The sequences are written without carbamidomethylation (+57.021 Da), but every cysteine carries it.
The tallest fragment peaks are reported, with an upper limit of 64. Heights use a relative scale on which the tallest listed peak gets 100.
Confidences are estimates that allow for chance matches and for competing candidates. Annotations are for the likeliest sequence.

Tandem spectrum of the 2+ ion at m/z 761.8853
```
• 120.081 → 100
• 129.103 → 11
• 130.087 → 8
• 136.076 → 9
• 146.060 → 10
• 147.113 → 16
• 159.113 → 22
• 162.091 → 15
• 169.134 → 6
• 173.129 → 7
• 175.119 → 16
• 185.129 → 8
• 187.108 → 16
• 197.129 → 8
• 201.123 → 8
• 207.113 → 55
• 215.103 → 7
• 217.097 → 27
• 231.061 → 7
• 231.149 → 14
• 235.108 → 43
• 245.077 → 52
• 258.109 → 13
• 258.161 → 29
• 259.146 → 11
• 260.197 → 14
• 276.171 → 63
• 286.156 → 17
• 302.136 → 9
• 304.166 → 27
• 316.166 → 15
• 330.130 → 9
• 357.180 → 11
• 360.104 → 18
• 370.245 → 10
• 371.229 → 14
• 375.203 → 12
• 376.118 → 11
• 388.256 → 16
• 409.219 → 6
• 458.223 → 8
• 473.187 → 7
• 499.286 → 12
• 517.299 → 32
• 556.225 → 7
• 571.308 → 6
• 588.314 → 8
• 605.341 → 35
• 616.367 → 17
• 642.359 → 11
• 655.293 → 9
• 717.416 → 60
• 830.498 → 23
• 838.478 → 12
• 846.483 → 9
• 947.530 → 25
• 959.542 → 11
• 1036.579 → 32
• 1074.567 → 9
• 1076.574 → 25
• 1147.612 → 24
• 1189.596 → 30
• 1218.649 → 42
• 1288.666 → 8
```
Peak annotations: imm. F (120.081), y1-18 (129.103), y1-17 (130.087), y1 (147.113), internal SV-28 (159.113), internal TV-28 (173.129), internal SV (187.108), internal TV (201.123), a2 (207.113), internal VD (215.103), b2-18 (217.097), internal DD (231.061), b2 (235.108), internal DE (245.077), internal EQ (258.109), y2 (260.197), internal SVD (302.136), b3-18 (316.166), internal VDD (330.130), internal VEQ (357.180), internal DDE (360.104), y3-18 (370.245), y3-17 (371.229), y3 (388.256), internal TVEQ (458.223), internal DDEI (473.187), y4-18 (499.286), y4 (517.299), y5 (616.367), y6 (717.416), y7 (830.498), y8 (959.542), y9 (1074.567), y10 (1189.596), y11 (1288.666)
Best candidate: FSVDDEITVEQLK (prob. 0.99)
Precursor mass error: -0.1 ppm; Bond coverage: 11 of 12; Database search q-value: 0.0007; Measured neutral mass: 1521.756 Da

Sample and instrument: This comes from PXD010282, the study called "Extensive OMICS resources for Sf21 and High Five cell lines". The study covers Spodoptera frugiperda and Trichoplusia ni. Proteins were proteolysed with trypsin. Where isotope peaks gave a fragment's charge, it was converted to its singly charged m/z.